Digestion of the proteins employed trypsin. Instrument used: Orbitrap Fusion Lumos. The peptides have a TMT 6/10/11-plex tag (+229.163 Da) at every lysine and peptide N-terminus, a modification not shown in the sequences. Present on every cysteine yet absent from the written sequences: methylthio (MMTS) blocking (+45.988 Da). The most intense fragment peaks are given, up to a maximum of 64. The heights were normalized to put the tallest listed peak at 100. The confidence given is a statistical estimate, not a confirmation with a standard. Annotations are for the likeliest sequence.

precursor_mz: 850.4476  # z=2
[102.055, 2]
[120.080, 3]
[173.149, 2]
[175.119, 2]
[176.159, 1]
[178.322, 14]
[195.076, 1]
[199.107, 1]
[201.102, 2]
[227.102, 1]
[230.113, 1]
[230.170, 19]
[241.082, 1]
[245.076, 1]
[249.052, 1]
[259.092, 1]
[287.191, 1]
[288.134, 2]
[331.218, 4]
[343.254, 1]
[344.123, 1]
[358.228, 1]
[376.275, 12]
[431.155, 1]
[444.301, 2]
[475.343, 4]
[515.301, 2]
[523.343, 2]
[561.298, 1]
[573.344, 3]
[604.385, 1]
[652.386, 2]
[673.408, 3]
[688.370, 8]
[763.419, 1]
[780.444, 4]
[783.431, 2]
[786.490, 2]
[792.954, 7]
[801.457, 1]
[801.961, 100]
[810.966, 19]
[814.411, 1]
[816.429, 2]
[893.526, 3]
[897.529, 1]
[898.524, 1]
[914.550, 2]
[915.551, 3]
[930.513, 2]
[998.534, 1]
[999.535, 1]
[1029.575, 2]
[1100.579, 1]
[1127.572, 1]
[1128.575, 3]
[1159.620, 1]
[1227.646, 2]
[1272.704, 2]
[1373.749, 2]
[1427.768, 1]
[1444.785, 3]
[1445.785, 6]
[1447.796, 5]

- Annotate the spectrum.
  376.275 y1 +K, 475.343 y2 +V, 604.385 y3 +E, 331.218 b1 +T, 444.301 b2 +L, 573.344 b3 +E, 688.370 b4 +D, 816.429 b5 +Q, 673.408 y4-H3PO4, 786.490 y5-H3PO4, 914.550 y6-H3PO4, 1029.575 y7-H3PO4, 998.534 b7-H3PO4, 801.457 precursor-H3PO4²⁺, 102.055 E immonium, 230.170 tag ion, 999.535 b7-H3PO4 iso1

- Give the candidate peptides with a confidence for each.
  TLEDQLS[Phospho]EVK (confidence 0.99)

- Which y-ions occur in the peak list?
  y1, y2 and y3.

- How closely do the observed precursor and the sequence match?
  The deviation from the calculated m/z of 850.4496 is -2.4 ppm.

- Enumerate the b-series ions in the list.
  b1, b2, b3, b4 and b5.

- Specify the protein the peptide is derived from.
  Myosin-4 (Myh4, Q5SX39), residues 1255 to 1264.